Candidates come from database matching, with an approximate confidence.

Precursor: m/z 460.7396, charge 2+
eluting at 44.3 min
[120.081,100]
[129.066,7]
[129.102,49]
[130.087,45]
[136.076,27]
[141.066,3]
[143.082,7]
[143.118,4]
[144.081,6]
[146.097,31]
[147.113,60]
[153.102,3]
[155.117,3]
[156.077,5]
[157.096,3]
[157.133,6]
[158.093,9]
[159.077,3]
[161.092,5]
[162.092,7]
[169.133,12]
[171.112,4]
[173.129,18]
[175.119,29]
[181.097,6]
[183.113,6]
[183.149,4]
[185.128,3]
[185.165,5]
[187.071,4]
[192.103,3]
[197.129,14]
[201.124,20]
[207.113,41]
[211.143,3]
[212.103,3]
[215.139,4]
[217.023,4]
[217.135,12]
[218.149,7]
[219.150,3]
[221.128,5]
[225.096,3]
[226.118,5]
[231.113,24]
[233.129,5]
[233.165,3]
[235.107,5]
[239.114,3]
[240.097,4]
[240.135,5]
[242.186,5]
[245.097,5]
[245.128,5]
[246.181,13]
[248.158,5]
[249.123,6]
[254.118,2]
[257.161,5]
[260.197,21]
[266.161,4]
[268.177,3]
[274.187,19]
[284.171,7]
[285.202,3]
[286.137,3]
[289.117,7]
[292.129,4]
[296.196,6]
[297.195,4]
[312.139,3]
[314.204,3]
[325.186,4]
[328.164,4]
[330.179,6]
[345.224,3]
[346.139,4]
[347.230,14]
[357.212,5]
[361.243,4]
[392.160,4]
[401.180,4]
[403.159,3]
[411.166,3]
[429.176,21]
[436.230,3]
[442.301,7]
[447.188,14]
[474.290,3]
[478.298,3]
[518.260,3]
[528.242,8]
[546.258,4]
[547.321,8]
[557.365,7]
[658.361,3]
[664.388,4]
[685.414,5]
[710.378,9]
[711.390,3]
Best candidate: [Delta:H(2)C(2)]-DFGTVEVK
Match probability: 90%
PTMs: an acetaldehyde adduct on the N-terminus
Calculated mass: 919.4651 Da
Precursor mass error: -0.5 ppm
Matched intensity: 36%
Cleavages seen: 6 of 7
Order not fixed by the main ion series: D1-F2
Interpreted peaks:
y1: 147.113
y2: 246.181
y4: 474.290
b2: 289.117
b3: 346.139
b4: 447.188
b5: 546.258
y1-H2O: 129.102
y1-NH3: 130.087
y3-H2O: 357.212
b4-H2O: 429.176
b5-H2O: 528.242
a5: 518.260
immonium F: 120.081

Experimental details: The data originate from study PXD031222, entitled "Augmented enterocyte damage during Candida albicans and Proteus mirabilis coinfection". Species listed for the study: Candida albicans and Proteus mirabilis HI4320. Experimental condition: strain: HI4320; medium: KBM cell culture medium; treatment: none (unconditioned medium); time: 5 h. Protease: trypsin. Data acquired on Q Exactive HF.